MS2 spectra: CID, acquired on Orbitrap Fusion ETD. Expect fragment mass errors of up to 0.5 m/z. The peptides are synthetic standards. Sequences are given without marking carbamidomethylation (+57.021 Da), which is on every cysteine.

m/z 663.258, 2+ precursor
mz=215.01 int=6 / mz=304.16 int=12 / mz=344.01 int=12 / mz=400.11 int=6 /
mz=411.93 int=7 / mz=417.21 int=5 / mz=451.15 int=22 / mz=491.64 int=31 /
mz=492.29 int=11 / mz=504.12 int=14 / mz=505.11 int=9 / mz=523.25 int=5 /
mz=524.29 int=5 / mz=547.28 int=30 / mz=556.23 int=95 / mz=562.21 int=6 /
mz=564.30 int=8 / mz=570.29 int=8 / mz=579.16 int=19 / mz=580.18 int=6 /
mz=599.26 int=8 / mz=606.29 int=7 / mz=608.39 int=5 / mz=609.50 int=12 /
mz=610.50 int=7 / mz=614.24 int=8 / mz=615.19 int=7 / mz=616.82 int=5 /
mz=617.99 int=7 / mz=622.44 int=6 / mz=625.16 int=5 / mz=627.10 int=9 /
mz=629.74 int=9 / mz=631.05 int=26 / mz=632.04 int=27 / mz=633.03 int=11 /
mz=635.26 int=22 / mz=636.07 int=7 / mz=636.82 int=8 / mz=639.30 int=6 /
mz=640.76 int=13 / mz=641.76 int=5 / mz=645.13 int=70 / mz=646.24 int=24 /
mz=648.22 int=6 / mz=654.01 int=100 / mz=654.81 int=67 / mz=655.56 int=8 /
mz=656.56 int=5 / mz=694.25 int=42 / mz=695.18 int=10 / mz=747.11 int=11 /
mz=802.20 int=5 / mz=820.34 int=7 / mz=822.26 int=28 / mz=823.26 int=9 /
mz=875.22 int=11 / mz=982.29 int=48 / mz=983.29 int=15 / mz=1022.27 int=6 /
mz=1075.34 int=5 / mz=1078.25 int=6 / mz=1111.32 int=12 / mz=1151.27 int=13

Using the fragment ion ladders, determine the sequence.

For the precursor at m/z 663.258 in charge state 2+, the neutral mass is 1324.501 Da.

y ladder from the C-terminus, baseline water + proton = 19.018:
y2 304.16: +285.14 = possibly E + R, or V + W
y3 451.15: +146.99 = tentatively F, or M(+15.99)
y4 579.16: +128.01 = K/Q
y5 694.25: +115.09 = D
y6 822.26: +128.01 = K/Q
y7 982.29: +160.03 = C(+57.02)
y8 1111.32: +129.03 = E
Between the last y ion and the whole peptide (MH+): 214.19 = possibly D + V, or L/I + T

For the b series, read from the N-terminus and start from a proton (1.007):
b2 215.01: +214.00 = possibly D + V, or L/I + T
b3 344.01: +129.00 = E
b4 504.12: +160.11 = C(+57.02)
b5 632.04: +127.92 = K/Q
b6 747.11: +115.07 = D
b7 875.22: +128.11 = K/Q
b8 1022.27: +147.05 = tentatively F, or M(+15.99)
b9 1151.27: +129.00 = E
Between the last b ion and the whole peptide (MH+ - H2O): 156.23 = R

Partial sequence: [214.00 Da]EC(K/Q)D(K/Q)[147.05 Da]ER.

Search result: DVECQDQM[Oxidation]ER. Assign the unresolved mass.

214.00 Da is DV, whose residues add up to 214.095.
147.05 Da is M[Oxidation], whose residues add up to 147.035.
The whole peptide comes to 1324.502 Da, against 1324.501 measured.

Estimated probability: 0.99
What each peak is: 304.16 -> y2, 451.15 -> y3, 579.16 -> y4, 694.25 -> y5, 822.26 -> y6, 982.29 -> y7, 491.64 -> y7++, 1111.32 -> y8, 556.23 -> y8++, 215.01 -> b2, 344.01 -> b3, 504.12 -> b4, 632.04 -> b5, 747.11 -> b6, 875.22 -> b7, 1022.27 -> b8, 1151.27 -> b9, 562.21 -> y4-NH3, 547.28 -> y8-H2O++, 614.24 -> b5-H2O, 654.01 -> p-H2O++, 580.18 -> y4 13C, 633.03 -> b5 13C, 695.18 -> y5 13C, 823.26 -> y6 13C, 983.29 -> y7 13C